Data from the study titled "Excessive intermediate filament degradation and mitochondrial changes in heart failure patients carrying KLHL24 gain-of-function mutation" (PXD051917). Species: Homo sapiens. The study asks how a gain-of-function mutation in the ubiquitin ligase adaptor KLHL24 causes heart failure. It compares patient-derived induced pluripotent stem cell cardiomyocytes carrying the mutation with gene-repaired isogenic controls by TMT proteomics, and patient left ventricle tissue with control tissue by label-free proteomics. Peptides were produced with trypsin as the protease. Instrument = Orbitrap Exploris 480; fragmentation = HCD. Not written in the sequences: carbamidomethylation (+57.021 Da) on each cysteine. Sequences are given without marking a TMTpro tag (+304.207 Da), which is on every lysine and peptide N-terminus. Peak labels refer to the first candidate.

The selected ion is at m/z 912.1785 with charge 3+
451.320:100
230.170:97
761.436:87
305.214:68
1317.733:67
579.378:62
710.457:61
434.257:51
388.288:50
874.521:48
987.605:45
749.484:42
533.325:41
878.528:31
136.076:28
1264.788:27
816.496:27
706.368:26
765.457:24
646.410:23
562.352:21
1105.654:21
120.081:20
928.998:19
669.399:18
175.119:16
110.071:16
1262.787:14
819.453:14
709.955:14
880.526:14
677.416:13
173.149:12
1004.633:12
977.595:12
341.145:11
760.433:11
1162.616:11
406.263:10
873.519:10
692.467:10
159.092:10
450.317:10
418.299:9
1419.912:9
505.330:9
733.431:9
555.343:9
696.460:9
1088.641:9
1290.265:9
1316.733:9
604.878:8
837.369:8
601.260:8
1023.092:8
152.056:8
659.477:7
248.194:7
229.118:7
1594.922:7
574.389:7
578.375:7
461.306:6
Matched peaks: 120.081 (imm. F) | 159.092 (imm. W) | 305.214 (intact tag) | 451.320 (y1) | 555.343 (b5(2+)) | 562.352 (y2-NH3) | 579.378 (y2) | 604.878 (b6(2+)) | 669.399 (b7(2+)) | 733.431 (b8(2+)) | 765.457 (y3) | 928.998 (b11(2+))
First choice: KVSEGVEQFEDIWQK
Probability correct: 99%
Lower-ranked matches: none close
Precursor mass error: -0.8 ppm
Cleavages seen: 8 of 14
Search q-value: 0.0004
Protein match: CCR4-NOT transcription complex subunit 3 (CNOT3, O75175)
Position in protein: 17-31
Measured neutral mass: 2733.514 Da
Order taken from the database: K1-G5, F9-D11